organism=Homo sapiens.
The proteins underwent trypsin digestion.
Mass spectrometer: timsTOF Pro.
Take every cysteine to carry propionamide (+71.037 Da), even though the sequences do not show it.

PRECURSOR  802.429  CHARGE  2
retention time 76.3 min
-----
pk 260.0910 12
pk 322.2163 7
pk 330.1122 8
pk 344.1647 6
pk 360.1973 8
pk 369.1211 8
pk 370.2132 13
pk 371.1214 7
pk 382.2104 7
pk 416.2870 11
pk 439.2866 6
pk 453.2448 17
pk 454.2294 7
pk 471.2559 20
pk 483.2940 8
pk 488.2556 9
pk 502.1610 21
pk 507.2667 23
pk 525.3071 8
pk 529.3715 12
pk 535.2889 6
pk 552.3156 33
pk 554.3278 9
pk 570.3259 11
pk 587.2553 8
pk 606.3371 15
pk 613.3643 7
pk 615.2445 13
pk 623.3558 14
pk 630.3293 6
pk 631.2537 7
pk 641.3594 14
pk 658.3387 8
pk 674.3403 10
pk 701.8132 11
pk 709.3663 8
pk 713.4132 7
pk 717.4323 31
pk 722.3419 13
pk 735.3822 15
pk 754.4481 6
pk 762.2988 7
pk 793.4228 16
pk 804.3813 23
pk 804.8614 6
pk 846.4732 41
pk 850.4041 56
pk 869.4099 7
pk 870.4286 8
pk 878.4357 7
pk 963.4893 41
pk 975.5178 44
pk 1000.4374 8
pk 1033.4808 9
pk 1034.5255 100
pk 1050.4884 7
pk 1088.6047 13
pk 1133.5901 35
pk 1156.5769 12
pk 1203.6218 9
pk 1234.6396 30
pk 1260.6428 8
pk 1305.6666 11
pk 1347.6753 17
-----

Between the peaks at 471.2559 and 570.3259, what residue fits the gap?
Between the peaks lies a gap of 99.0700, matching valine (V), for which the residue mass is 99.0684.

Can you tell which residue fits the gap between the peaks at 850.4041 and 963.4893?
Peak-to-peak difference 113.0852; matches leucine or isoleucine (L/I), residue mass 113.0841.

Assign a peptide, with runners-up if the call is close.
LGQATVALDEVFGAGR 99%

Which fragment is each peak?
ion	m/z
y4	360.1973
y5 +F	507.2667
y6 +V	606.3371
y7 +E	735.3822
y8 +D	850.4041
y9 +L	963.4893
y10 +A	1034.5255
y11 +V	1133.5901
y12 +T	1234.6396
y13 +A	1305.6666
b4	370.2132
b5 +T	471.2559
b6 +V	570.3259
b7 +A	641.3594
b8 +L	754.4481
b5-H2O	453.2448
b5-NH3	454.2294
b6-H2O	552.3156
b7-H2O	623.3558
a7	613.3643
p-H2O^2	793.4228

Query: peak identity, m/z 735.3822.
The peak at m/z 735.3822 belongs to y7, i.e. the last 7 residues (EVFGAGR), charge 1+.

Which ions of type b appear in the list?
b4, b5, b6, b7 and b8.